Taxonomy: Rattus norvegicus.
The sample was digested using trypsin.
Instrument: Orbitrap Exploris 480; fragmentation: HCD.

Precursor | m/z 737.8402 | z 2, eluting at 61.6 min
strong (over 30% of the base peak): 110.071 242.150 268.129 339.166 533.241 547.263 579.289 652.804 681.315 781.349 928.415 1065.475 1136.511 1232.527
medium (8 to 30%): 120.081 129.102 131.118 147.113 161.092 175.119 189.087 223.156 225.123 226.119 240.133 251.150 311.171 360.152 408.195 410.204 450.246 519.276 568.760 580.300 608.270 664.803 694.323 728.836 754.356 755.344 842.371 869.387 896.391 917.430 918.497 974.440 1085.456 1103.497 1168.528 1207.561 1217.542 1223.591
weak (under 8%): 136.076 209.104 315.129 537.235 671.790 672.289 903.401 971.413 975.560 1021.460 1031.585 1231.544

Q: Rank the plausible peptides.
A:
1) (ac)-AGPAAHFSDEQFR: 99%

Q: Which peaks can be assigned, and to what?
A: y1 = 175.119, y3 = 450.246, y4 = 579.289, y7 = 928.415, y8 = 1065.475, y8 2+ = 533.241, y9 = 1136.511, y9 2+ = 568.760, y11 2+ = 652.804, y12 2+ = 681.315, b3 = 268.129, b4 = 339.166, b5 = 410.204, b6 = 547.263, b9 = 896.391, a3 = 240.133, a4 = 311.171, precursor-H2O 2+ = 728.836, int. AH = 209.104, int. GPA = 226.119, Imm-H = 110.071, Imm-F = 120.081

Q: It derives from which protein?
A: Phosphatidylcholine transfer protein (Pctp, P53809), residues 2 to 14.